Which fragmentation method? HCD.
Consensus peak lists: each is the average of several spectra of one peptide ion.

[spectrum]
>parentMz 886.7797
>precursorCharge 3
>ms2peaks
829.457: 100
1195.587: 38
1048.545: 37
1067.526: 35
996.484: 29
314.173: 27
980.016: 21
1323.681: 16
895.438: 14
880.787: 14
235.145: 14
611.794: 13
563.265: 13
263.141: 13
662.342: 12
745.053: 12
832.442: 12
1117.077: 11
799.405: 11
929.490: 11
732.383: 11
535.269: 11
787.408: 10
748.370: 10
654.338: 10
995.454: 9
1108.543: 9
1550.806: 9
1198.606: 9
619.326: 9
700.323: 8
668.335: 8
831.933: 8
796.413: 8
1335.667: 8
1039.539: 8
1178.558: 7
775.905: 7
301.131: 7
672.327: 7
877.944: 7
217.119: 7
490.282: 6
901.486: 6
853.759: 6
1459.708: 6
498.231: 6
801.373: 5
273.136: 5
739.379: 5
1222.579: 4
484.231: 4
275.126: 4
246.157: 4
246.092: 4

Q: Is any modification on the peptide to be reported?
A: No, there is none to report.

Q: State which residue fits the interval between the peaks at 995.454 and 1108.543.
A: A gap of 113.089 fits leucine or isoleucine (L/I), residue mass 113.084.

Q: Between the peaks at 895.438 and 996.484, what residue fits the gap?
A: Here the gap is 101.046, a match for threonine (T) with its residue mass of 101.048.

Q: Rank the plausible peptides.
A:
#1 VYYHHTGHIGGIKQATFEEMIAR [0.99]

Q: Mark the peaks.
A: a2 = 235.145, y2 = 246.157, b2 = 263.141, int(YH-CO) = 273.136, int(HH) = 275.126, int(YH) = 301.131, y4 = 490.282, b8(2+) = 498.231, a4 = 535.269, b4 = 563.265, b11(2+) = 611.794, y5 = 619.326, y11(2+) = 662.342, b12(2+) = 668.335, a5 = 672.327, b5 = 700.323, b13(2+) = 732.383, y20(3+) = 745.053, y6 = 748.370, y14(2+) = 775.905, b14-H2O(2+) = 787.408, b14(2+) = 796.413, y21(3+) = 799.405, b6 = 801.373, b15(2+) = 831.933, y15(2+) = 832.442, y22(3+) = 853.759, p-H2O(3+) = 880.787, y7 = 895.438, y17(2+) = 929.490, y18(2+) = 980.016, b8 = 995.454, y8 = 996.484, y19-H2O(2+) = 1039.539, y19(2+) = 1048.545, y9 = 1067.526, b9 = 1108.543, y20(2+) = 1117.077, y10-NH3 = 1178.558, y10 = 1195.587, y21(2+) = 1198.606, b11 = 1222.579, y11 = 1323.681, b12 = 1335.667, y14 = 1550.806